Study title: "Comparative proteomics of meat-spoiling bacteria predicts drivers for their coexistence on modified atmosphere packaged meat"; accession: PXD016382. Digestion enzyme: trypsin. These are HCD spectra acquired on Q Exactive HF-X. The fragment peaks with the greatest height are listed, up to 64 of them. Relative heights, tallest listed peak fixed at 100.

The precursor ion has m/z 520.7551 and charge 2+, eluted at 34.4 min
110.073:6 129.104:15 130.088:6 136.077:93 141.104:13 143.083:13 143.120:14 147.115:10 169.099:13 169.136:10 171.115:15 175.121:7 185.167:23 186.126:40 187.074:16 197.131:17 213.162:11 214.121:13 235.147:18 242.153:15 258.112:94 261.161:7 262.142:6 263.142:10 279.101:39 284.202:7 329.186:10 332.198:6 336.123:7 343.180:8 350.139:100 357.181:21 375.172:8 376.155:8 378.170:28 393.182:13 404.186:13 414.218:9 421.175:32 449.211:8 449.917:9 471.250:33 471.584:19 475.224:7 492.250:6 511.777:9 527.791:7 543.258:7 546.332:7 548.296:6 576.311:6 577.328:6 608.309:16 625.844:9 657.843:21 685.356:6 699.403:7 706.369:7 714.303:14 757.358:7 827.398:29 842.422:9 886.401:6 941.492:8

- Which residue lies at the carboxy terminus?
  K = lysine.

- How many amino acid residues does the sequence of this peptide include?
  Length: 9 residues.

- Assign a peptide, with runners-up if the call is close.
  NVLSYSDDK
ID confidence: 98%

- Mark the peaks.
  y1-H2O (129.10); y1-NH3 (130.09); Y immonium (136.08); y1 (147.12); a2 (186.13); b2 (214.12); y2 (262.14); y6 (714.30)

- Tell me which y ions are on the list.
  y1, y2 and y6.

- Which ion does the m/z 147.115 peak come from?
  m/z 147.115, ion y1, the last residue (K), charge 1+.